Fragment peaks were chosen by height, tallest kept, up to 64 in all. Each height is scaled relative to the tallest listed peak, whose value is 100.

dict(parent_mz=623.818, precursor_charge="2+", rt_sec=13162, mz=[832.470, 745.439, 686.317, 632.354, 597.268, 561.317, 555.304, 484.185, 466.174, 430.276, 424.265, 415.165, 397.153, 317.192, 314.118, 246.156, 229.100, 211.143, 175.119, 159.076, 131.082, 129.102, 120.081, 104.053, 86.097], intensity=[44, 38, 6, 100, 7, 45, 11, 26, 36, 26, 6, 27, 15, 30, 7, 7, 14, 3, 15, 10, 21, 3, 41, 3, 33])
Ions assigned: 632.354 y6, 561.317 y5, 832.470 y8, 745.439 y7, 86.097 immonium L/I, 317.192 y3, 415.165 b4, 484.185 b5-H2O, 430.276 y4, 131.082 internal GT-CO, 175.119 y1, 397.153 b4-H2O, 229.100 a2, 159.076 internal GT, 597.268 b6-H2O, 246.156 y2, 314.118 b3, 686.317 b7, 104.053 immonium M
Peptide matches:
#1 C[Pyro-carbamidomethyl]IGTSLAMIAAR - moderate
Neutral mass: 1245.621 Da

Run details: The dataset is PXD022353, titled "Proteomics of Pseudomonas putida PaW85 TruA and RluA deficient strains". Material from Pseudomonas putida KT2440 was analysed. Sample details: strain: PaW85 (KT2440 isogenic); material: whole cells; genotype: truA deletion; medium: M9 glucose + casamino acids; time: mid-log phase. Protein cleavage by trypsin. Mass spectrometer: LTQ Orbitrap XL.